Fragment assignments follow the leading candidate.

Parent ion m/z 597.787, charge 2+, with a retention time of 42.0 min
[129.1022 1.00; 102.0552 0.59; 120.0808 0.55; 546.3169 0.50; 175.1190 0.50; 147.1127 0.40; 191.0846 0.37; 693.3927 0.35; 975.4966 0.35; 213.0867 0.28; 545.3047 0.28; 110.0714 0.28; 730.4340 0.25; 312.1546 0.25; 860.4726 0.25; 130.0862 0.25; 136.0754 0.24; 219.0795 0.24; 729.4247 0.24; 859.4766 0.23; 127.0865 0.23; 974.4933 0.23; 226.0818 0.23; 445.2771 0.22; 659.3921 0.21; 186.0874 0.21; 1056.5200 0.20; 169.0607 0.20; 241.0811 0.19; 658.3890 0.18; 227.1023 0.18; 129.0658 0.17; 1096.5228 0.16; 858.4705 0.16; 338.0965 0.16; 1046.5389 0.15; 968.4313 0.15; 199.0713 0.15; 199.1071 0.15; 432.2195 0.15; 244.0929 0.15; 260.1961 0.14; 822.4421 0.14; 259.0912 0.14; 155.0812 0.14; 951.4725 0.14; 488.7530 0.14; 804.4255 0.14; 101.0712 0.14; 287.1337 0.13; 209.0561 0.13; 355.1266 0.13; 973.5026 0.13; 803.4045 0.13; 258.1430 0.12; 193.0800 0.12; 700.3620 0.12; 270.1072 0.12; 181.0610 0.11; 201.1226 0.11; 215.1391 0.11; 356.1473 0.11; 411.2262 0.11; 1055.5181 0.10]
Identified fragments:
ion	m/z
y1-H2O	129.1022
a1	102.0552
immonium F	120.0808
y1	147.1127
y6	693.3927
y1-NH3	130.0862
b2-H2O	226.0818
y4	445.2771
b2	244.0929
y2	260.1961
y7	822.4421
y8	951.4725
y7-H2O	804.4255
immonium Q	101.0712
int(TGQ)	287.1337
b3-H2O	355.1266
Peptide: ENEEFTGQLK, probability 99%
Molecular formula: C51H79N13O20 | Monoisotopic mass: 1193.5564 Da | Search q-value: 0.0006 | From protein: Nesprin-2 (SYNE2, Q8WXH0) | Residues: 725-734 | Taxon: Homo sapiens
Likely interfering peptide: M(+15.99)ADEAILQER, 2+, precursor 596.29. Ions: y1 175.1190, b2 219.0795, y3 432.2195, y4 545.3047, y5 658.3890, y6 729.4247, y7 858.4705

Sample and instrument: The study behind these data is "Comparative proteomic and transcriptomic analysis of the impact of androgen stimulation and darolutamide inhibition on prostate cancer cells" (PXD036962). The sample comes from Homo sapiens. Sample conditions: strain: VCaP; material: prostate cancer cell line. Proteolysis was carried out with trypsin. The measurements used Q Exactive Plus as the mass spectrometer and HCD for fragmentation.